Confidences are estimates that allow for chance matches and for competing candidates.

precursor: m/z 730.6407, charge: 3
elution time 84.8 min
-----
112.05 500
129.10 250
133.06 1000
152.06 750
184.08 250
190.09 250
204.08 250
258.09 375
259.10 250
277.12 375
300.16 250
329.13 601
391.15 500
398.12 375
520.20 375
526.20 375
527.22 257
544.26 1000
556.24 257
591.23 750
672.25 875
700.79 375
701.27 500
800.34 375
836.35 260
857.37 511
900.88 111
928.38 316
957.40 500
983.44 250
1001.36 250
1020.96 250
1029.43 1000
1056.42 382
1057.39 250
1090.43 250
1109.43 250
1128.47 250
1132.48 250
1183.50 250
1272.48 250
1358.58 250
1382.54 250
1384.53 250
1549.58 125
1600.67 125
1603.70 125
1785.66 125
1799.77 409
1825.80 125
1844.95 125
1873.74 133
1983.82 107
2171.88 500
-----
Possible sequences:
1. KSPC[Carbamidomethyl]APSEGGEDGGAAQAEGGSGN (high, 90%)
Modifications: carbamidomethylation on C4
Monoisotopic mass: 2188.8927 Da
Precursor error: +3.4 ppm
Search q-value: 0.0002
Peak assignments: 259.10 [y_3-H2O]; 277.12 [y_3]; 391.15 [y_5]; 520.20 [y_6]; 544.26 [b_5]; 591.23 [y_7]; 700.79 [b_15^2]; 701.27 [y_8-H2O]; 800.34 [b_17^2]; 857.37 [b_8]; 957.40 [b_21^2]; 1029.43 [b_23^2]; 1090.43 [y_13]; 1382.54 [b_15-H2O]; 1549.58 [y_18]; 1799.77 [b_19]; 1983.82 [b_22-NH3]

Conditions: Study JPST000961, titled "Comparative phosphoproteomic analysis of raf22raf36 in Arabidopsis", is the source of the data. Species: Arabidopsis thaliana. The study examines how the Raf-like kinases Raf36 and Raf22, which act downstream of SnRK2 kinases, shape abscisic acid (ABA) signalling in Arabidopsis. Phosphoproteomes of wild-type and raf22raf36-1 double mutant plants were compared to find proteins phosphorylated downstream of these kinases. For digestion, trypsin was used. Data were collected on TripleTOF 5600.